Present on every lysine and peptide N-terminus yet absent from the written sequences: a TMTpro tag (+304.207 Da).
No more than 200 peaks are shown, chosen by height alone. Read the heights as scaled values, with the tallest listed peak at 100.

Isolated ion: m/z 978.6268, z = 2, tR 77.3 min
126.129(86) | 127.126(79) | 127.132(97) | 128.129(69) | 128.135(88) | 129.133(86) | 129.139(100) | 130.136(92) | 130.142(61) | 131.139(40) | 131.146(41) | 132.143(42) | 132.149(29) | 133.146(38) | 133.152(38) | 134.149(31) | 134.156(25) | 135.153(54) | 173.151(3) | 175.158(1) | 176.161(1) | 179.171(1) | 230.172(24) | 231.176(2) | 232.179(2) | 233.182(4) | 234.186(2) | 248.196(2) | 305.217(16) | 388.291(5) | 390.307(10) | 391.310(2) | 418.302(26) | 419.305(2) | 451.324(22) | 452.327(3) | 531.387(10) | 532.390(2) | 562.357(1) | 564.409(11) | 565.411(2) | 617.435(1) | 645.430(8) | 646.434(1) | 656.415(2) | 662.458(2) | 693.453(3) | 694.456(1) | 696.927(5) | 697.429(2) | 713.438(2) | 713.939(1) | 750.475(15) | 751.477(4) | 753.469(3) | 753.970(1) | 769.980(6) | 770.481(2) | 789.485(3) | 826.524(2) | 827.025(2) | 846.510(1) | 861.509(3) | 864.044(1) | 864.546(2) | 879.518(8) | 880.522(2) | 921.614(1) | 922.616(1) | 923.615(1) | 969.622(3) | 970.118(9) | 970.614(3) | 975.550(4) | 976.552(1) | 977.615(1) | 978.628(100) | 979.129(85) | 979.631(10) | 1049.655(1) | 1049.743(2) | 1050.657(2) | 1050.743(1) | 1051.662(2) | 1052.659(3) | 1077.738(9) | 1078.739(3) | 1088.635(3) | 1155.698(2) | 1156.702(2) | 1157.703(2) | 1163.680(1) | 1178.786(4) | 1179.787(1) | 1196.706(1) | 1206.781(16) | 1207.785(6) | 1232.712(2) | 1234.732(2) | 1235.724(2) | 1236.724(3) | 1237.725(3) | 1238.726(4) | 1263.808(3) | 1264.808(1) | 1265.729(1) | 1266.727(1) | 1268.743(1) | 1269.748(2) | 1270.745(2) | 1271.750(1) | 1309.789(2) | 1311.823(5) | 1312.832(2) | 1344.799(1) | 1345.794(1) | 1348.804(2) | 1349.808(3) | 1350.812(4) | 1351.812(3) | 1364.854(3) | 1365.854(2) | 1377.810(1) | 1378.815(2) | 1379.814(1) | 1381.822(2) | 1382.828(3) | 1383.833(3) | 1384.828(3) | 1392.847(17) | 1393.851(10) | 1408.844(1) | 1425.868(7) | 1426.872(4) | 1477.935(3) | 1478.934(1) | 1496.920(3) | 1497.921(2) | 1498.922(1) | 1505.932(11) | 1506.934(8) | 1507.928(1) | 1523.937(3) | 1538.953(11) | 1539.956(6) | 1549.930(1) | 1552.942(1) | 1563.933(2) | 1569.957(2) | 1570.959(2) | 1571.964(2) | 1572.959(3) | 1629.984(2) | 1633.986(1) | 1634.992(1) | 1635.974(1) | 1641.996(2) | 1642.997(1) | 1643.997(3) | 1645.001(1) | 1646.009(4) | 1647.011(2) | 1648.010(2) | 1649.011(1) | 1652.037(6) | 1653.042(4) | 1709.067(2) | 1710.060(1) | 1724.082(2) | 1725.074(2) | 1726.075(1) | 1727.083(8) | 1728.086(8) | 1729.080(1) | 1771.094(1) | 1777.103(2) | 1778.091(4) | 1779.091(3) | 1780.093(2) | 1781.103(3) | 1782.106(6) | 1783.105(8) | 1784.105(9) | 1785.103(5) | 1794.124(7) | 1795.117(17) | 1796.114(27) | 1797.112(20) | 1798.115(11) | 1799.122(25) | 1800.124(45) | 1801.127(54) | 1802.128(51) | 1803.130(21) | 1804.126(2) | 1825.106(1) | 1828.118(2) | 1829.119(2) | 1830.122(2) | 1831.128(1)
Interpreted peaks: 451.324 = y1 +K, 564.409 = y2 +I, 693.453 = y3 +E, 750.475 = y4 +G, 879.518 = y5 +E, 1311.823 = y6 +K, 656.415 = y6²⁺, 1425.868 = y7 +N, 713.438 = y7²⁺, 1538.953 = y8 +L, 769.980 = y8²⁺, 418.302 = b1 +I, 531.387 = b2 +L, 645.430 = b3 +N, 1077.738 = b4 +K, 1206.781 = b5 +E, 1263.808 = b6 +G, 1392.847 = b7 +E, 696.927 = b7²⁺, 1505.932 = b8 +I, 753.469 = b8²⁺, 861.509 = y5-H2O, 1408.844 = y7-NH3, 390.307 = a1, 617.435 = a3, 1049.743 = a4, 1178.786 = a5, 1364.854 = a7, 1477.935 = a8, 969.622 = parent-H2O²⁺, 970.118 = parent-NH3²⁺, 978.628 = parent²⁺, 562.357 = int KE, 789.485 = int LNKE, 305.217 = tag ion, 126.129 = reporter ion, 127.126 = reporter ion, 127.132 = reporter ion, 128.129 = reporter ion, 128.135 = reporter ion, 129.133 = reporter ion, 129.139 = reporter ion, 130.136 = reporter ion, 130.142 = reporter ion, 131.139 = reporter ion, 131.146 = reporter ion, 132.143 = reporter ion, 132.149 = reporter ion, 133.146 = reporter ion, 133.152 = reporter ion, 134.149 = reporter ion, 134.156 = reporter ion, 135.153 = reporter ion, 391.310 = a1 isotope, 419.305 = b1 isotope, 452.327 = y1 isotope, 532.390 = b2 isotope, 565.411 = y2 isotope, 646.434 = b3 isotope, 694.456 = y3 isotope, 697.429 = b7²⁺ isotope, 713.939 = y7²⁺ isotope, 751.477 = y4 isotope, 753.970 = b8²⁺ isotope, 770.481 = y8²⁺ isotope, 880.522 = y5 isotope, 970.614 = parent-NH3²⁺ isotope, 979.129 = parent²⁺ isotope, 979.631 = parent²⁺ 2nd isotope, 1050.743 = a4 isotope, 1078.739 = b4 isotope, 1179.787 = a5 isotope, 1207.785 = b5 isotope, 1264.808 = b6 isotope, 1312.832 = y6 isotope, 1365.854 = a7 isotope, 1393.851 = b7 isotope, 1426.872 = y7 isotope, 1478.934 = a8 isotope, 1506.934 = b8 isotope, 1507.928 = b8 2nd isotope, 1539.956 = y8 isotope
Sequence: ILNKEGEIK
Confidence: near certain
Close rivals: n/a
Mods: only the fixed ones | Molecular formula: C70[13C]21H157N15[15N]6O24 | Calculated monoisotopic mass: 1955.2237 Da | Intensity explained: 75% | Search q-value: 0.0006 | Source protein: Plasma membrane calcium-transporting ATPase 4 (Atp2b4, Q6Q477)

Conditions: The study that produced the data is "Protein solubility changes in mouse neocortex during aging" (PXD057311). The sample was prepared from Mus musculus. Experimental condition: run type: fraction series; material: neocortex; fraction: basic pH fraction 20. Proteins were proteolysed with trypsin. Run on Orbitrap Exploris 480, fragmented with HCD.